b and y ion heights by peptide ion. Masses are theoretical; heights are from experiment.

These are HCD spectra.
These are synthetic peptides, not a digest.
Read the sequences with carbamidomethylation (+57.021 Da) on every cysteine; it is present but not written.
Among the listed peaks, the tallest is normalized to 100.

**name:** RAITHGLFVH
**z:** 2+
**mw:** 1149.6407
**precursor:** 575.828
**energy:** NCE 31
156.077(100.00%) <y1>
255.145(17.98%) <y2>
290.172(1.21%) <b5^2>
318.682(9.58%) <b6^2>
341.230(1.63%) <b3>
375.224(27.54%) <b7^2>
402.214(6.44%) <y3>
442.277(1.53%) <b4>
448.759(38.18%) <b8^2>
498.293(8.63%) <b9^2>
572.319(3.39%) <y5>
579.336(5.60%) <b5>
636.358(2.09%) <b6>
709.378(1.97%) <y6>
749.442(8.53%) <b7>
896.510(17.19%) <b8>
995.578(44.41%) <b9>

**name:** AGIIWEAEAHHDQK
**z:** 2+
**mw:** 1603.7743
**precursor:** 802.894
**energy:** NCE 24
242.150(71.97%) <b3>
275.171(71.19%) <y2>
355.234(37.96%) <b4>
390.198(20.04%) <y3>
527.257(35.21%) <y4>
541.313(25.71%) <b5>
625.781(76.12%) <y10^2>
664.316(40.80%) <y5>
670.356(19.19%) <b6>
682.323(76.17%) <y11^2>
729.842(37.30%) <b13^2>
735.353(17.69%) <y6>
738.865(29.66%) <y12^2>
864.396(37.92%) <y7>
870.436(22.74%) <b8>
935.433(66.85%) <y8>
941.473(23.78%) <b9>
1064.476(73.78%) <y9>
1078.532(24.91%) <b10>
1215.591(16.59%) <b11>
1250.555(100.00%) <y10>
1330.617(80.81%) <b12>
1363.639(26.03%) <y11>

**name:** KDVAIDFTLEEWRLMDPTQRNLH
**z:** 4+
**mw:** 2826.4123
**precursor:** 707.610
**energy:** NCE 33
156.077(78.12%) <y1>
244.129(19.73%) <b2>
269.161(4.05%) <y2>
343.198(13.26%) <b3>
383.204(1.63%) <y3>
384.709(4.06%) <y6^2>
414.235(11.96%) <b4>
433.236(100.00%) <y7^2>
490.749(1.43%) <y8^2>
522.937(1.88%) <y12^3>
527.319(9.72%) <b5>
539.305(1.76%) <y4>
565.951(1.53%) <y13^3>
642.346(11.41%) <b6>
646.660(1.73%) <y15^3>
667.363(7.72%) <y5>
690.862(1.79%) <y11^2>
767.708(2.78%) <y18^3>
768.411(8.31%) <y6>
783.902(8.60%) <y12^2>
789.414(4.42%) <b7>
848.423(10.78%) <y13^2>
853.760(1.55%) <b21^3>
865.464(29.13%) <y7>
890.462(3.85%) <b8>
891.455(4.39%) <b22^3>
912.944(14.32%) <y14^2>
969.486(12.35%) <y15^2>
980.491(2.20%) <y8>
981.985(14.40%) <b16^2>
1003.546(2.18%) <b9>
1020.010(12.43%) <y16^2>
1030.511(1.50%) <b17^2>
1093.544(6.79%) <y17^2>
1151.058(11.58%) <y18^2>
1207.600(3.09%) <y19^2>
1243.118(2.24%) <y20^2>

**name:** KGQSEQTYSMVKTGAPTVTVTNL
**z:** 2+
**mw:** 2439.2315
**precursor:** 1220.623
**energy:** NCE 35
186.124(8.26%) <b2>
246.145(26.46%) <y2>
314.182(39.06%) <b3>
347.193(39.01%) <y3>
401.214(17.36%) <b4>
530.257(34.69%) <b5>
658.315(51.66%) <b6>
734.859(10.59%) <b13^2>
759.363(34.57%) <b7>
763.369(8.15%) <b14^2>
798.888(17.97%) <b15^2>
844.477(23.30%) <y8>
897.938(9.97%) <b17^2>
922.427(57.81%) <b8>
947.472(16.97%) <b18^2>
997.996(11.52%) <b19^2>
1009.458(37.55%) <b9>
1047.530(15.65%) <b20^2>
1140.499(62.79%) <b10>
1155.076(8.20%) <b22^2>
1201.679(13.94%) <y12>
1239.567(100.00%) <b11>
1367.662(20.01%) <b12>
1596.769(8.39%) <b15>

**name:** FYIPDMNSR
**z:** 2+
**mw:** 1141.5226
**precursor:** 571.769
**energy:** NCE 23
311.139(66.89%) <b2>
360.161(10.17%) <y6^2>
416.703(17.49%) <y7^2>
424.223(16.43%) <b3>
507.234(2.46%) <y4>
622.261(1.33%) <y5>
719.314(100.00%) <y6>
832.398(17.59%) <y7>
995.461(1.16%) <y8>